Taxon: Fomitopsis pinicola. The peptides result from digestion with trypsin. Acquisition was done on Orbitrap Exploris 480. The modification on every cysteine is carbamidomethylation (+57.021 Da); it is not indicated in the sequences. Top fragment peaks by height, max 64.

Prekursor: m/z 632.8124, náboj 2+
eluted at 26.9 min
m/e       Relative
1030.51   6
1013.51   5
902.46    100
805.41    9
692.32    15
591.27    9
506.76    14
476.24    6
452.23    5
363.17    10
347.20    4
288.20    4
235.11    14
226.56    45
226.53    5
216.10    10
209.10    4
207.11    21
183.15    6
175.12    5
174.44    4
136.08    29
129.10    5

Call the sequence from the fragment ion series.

The precursor ion (m/z 632.8124, charge 2+) has a neutral mass of 1263.610 Da.

In the y series, reading runs from the C-terminus and begins at water plus a proton (19.018):
y1 175.12: +156.10 = R
y3 347.20: +172.08 = a mass that would fit A + T
y4 476.24: +129.04 = E
y5 591.27: +115.03 = D
y6 692.32: +101.05 = T
y7 805.41: +113.09 = L/I
y8 902.46: +97.05 = P
y9 1030.51: +128.05 = Q
Whole peptide (MH+) minus the last y ion: 234.11 = a mass that would fit A + Y, or F + S, or H + P

b series (read from the N-terminus; start 1.007, a proton):
b2 235.11: +234.10 = a mass that would fit A + Y, or F + S, or H + P
b3 363.17: +128.06 = Q

Putting the steps together: (234.10 Da)QPLTDE(172.08 Da)R. This is not a full sequence. Any L could be I.

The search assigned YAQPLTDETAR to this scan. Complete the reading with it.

YA accounts for the 234.10 gap (calc. 234.100).
TA accounts for the 172.08 gap (calc. 172.085).
Peptide mass: 1263.610 Da (calculated).

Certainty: firm
Fragment ions:
175.12 y1
347.20 y3
476.24 y4
591.27 y5
692.32 y6
805.41 y7
902.46 y8
1030.51 y9
235.11 b2
363.17 b3
506.76 y9-H2O++
207.11 a2
136.08 imm. Y